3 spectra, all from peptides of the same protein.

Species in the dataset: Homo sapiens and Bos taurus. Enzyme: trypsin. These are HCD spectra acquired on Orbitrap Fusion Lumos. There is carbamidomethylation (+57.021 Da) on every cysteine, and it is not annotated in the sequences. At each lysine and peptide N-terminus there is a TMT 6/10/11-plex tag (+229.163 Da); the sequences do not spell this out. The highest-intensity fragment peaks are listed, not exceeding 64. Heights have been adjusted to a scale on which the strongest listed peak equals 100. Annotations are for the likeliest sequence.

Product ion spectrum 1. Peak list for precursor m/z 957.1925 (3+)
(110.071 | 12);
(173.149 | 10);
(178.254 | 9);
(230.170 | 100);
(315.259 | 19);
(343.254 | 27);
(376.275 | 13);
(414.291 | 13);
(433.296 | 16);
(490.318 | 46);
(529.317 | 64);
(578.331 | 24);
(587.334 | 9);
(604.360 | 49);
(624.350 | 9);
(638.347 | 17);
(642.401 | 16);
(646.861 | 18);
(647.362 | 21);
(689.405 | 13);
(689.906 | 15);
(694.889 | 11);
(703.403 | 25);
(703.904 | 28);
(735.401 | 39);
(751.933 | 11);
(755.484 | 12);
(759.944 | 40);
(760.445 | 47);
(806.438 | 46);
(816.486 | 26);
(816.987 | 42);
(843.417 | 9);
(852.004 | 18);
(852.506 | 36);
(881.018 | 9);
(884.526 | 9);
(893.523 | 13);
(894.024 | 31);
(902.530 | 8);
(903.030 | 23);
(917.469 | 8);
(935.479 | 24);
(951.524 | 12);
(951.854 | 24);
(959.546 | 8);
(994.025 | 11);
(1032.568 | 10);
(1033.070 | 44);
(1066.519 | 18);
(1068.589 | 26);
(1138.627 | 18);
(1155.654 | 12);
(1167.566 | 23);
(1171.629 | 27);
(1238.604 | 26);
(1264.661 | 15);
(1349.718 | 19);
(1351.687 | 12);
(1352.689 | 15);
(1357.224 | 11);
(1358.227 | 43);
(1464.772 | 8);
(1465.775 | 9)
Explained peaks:
m/z 110.07: Imm-H
m/z 230.17: intact tag
m/z 315.26: a1
m/z 343.25: b1
m/z 376.28: y1
m/z 414.29: b2
m/z 433.30: y2
m/z 490.32: y3
m/z 529.32: b3
m/z 578.33: b8(2+)
m/z 587.33: y4-NH3
m/z 604.36: y4
m/z 638.35: b9-NH3(2+)
m/z 642.40: b4
m/z 646.86: b9(2+)
m/z 647.36: b9(2+) 13C
m/z 694.89: b10-NH3(2+)
m/z 703.40: b10(2+)
m/z 703.90: b10(2+) 13C
m/z 735.40: y5
m/z 755.48: b5
m/z 759.94: b11(2+)
m/z 760.45: b11(2+) 13C
m/z 806.44: y6
m/z 816.49: b12(2+)
m/z 816.99: b12(2+) 13C
m/z 852.00: b13(2+)
m/z 852.51: b13(2+) 13C
m/z 884.53: b6
m/z 893.52: b14-H2O(2+)
m/z 902.53: b14(2+)
m/z 917.47: y7-H2O
m/z 935.48: y7
m/z 951.52: precursor-NH3(3+)
m/z 951.85: precursor-NH3(3+) 13C
m/z 1032.57: b16(2+)
m/z 1066.52: y8
m/z 1138.63: b8-NH3
m/z 1155.65: b8
m/z 1167.57: y9
m/z 1238.60: y10
m/z 1351.69: y11
m/z 1352.69: y11 13C
m/z 1464.77: y12
m/z 1465.78: y12 13C
Top hit: LADLIERDHLLLATMEAMNGGK - very strong

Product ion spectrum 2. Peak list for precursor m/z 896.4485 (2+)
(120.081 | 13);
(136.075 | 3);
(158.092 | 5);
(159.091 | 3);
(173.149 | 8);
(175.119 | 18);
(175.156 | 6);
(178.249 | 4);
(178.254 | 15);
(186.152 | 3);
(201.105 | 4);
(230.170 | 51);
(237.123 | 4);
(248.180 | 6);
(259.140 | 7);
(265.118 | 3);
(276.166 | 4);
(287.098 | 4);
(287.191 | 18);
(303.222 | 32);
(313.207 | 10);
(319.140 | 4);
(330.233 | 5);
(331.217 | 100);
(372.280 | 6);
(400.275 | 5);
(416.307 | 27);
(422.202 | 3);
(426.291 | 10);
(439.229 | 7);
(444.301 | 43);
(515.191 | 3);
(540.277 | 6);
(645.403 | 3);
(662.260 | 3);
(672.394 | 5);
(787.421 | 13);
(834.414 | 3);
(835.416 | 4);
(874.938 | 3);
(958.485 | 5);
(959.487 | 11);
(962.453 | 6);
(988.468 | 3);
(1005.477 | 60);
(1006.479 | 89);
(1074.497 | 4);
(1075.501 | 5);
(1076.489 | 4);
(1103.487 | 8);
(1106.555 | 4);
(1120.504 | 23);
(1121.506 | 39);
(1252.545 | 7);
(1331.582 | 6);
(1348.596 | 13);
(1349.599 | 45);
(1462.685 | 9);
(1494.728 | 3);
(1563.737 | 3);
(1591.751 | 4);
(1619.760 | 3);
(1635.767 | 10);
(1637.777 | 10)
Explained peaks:
m/z 120.08: Imm-F
m/z 136.08: Imm-Y
m/z 158.09: y1-NH3
m/z 175.12: y1
m/z 230.17: intact tag
m/z 237.12: int(TY-CO)
m/z 259.14: y2-NH3
m/z 265.12: int(TY)
m/z 276.17: y2
m/z 287.10: int(DGN)
m/z 303.22: a1
m/z 319.14: int(GNF)
m/z 331.22: b1
m/z 416.31: a2
m/z 422.20: y3-NH3
m/z 426.29: b2-H2O
m/z 439.23: y3
m/z 444.30: b2
m/z 515.19: int(PMDGN)
m/z 540.28: y4
m/z 662.26: int(PMDGNF)
m/z 672.39: b4
m/z 787.42: b5
m/z 834.41: y6
m/z 958.49: b7
m/z 1005.48: y8
m/z 1103.49: y9-NH3
m/z 1120.50: y9
m/z 1331.58: y11-NH3
m/z 1348.60: y11
Top hit: TIPMDGNFFTYTR - very strong

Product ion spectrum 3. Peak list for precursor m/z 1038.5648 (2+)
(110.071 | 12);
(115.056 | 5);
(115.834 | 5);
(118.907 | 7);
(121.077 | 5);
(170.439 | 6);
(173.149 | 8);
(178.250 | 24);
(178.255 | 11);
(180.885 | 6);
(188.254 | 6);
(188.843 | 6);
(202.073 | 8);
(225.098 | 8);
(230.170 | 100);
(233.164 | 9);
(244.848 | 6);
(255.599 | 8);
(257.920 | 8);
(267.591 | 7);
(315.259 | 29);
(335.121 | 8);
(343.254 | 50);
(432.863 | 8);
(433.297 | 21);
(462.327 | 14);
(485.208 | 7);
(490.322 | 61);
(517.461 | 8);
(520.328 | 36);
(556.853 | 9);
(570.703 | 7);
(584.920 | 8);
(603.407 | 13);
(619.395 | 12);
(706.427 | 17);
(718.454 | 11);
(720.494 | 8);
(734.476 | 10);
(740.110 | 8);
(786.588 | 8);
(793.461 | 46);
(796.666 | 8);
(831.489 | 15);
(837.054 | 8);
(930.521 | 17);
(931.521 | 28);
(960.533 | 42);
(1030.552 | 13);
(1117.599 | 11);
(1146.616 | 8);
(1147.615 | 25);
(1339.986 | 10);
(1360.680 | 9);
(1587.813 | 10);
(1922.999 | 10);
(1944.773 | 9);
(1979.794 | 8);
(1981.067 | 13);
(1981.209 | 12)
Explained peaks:
m/z 110.07: Imm-H
m/z 225.10: int(HS)
m/z 230.17: intact tag
m/z 315.26: a1
m/z 343.25: b1
m/z 433.30: y2
m/z 462.33: a2
m/z 490.32: b2
m/z 520.33: y3
m/z 603.41: b3
m/z 619.40: y4
m/z 706.43: y5
m/z 793.46: y6
m/z 831.49: b5
m/z 930.52: y7
m/z 960.53: b6
m/z 1146.62: b7
Top hit: IFINNEWHSSVSGK - very strong

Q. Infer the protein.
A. Aldehyde dehydrogenase 1A1 (ALDH1A1, P48644, Bos taurus).

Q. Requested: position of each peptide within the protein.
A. IFINNEWHSSVSGK (23-36), LADLIERDHLLLATMEAMNGGK (92-113), TIPMDGNFFTYTR (144-156).

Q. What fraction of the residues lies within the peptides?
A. That is 49 of 501 residues, so 10%.